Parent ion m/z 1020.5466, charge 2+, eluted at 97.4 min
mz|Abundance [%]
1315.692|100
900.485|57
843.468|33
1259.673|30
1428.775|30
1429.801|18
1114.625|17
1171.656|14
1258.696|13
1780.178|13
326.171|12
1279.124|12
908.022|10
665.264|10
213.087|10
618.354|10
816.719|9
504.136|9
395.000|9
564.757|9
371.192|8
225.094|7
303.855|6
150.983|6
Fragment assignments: 618.354 is y6, 843.468 is y9 +PGA, 900.485 is y10 +G, 1114.625 is y12 +TL, 1171.656 is y13 +G, 1258.696 is y14 +S, 1315.692 is y15 +G, 1428.775 is y16 +L, 213.087 is int. PD, 326.171 is int. PDL
Rank 1: TGQPDLLGSGTLGPGATATLGR
Probability correct: 90%
Mods: none
Formula: C86H146N26O31
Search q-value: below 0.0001
Source protein: Protein eva-1 homolog B (Eva1b, Q8K2Y3)
Species: Mus musculus
Observed mass: 2039.079 Da

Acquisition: Sample from Mus musculus. Sample conditions: strain: LLCsr; tumor type: lung cancer; extract: membrane-enriched fraction. For digestion, trypsin was used. MS2 spectra: HCD, acquired on Q Exactive.